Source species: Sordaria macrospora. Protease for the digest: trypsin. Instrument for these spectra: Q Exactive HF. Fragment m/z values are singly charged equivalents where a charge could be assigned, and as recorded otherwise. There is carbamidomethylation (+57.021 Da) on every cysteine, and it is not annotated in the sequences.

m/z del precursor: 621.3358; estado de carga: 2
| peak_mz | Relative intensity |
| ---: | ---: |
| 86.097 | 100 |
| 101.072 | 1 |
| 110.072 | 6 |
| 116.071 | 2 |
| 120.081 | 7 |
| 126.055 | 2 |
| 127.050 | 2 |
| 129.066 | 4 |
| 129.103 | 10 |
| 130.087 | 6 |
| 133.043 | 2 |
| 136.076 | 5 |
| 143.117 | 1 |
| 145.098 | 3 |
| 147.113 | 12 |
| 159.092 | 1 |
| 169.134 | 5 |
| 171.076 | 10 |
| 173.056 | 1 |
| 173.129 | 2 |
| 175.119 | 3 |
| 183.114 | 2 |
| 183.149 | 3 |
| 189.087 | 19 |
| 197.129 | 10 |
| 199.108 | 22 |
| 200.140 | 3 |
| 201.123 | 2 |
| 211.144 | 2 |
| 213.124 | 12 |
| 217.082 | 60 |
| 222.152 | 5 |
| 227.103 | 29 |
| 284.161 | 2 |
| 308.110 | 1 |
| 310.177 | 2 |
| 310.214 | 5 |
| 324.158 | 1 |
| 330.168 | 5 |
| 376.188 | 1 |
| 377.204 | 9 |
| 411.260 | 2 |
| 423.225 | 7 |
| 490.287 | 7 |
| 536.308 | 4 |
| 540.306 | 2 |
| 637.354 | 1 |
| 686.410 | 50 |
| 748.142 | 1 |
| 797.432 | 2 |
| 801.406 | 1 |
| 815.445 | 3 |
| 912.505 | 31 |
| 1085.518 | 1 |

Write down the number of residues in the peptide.
It contains 11 residues.

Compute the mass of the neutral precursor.
Neutral mass = 2 × (m/z − 1.00728) = 1240.657 Da.

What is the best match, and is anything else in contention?
TDLPEPVITEK, 99%

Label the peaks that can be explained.
86.097 imm(L/I), 129.103 y1-H2O, 130.087 y1-NH3, 147.113 y1, 169.134 internal PV-CO, 183.149 internal LP-CO, 189.087 a2, 197.129 internal PV, 199.108 internal PE-CO, 211.144 internal LP, 217.082 b2, 227.103 internal PE, 310.214 internal PVI, 324.158 internal PEP, 330.168 b3, 377.204 y3, 411.260 internal PVIT, 423.225 internal PEPV, 490.287 y4, 536.308 internal PEPVI, 540.306 internal PVITE, 637.354 internal PEPVIT, 686.410 y6, 815.445 y7, 912.505 y8

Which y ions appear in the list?
y1, y3, y4, y6, y7 and y8.

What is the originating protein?
CBM21 domain-containing protein (SMACR_04543, A0A8S8ZJ29), residues 161 to 171.

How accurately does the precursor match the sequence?
With a calculated m/z of 621.3348, the error comes to +1.6 ppm.

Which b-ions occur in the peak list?
b2 and b3.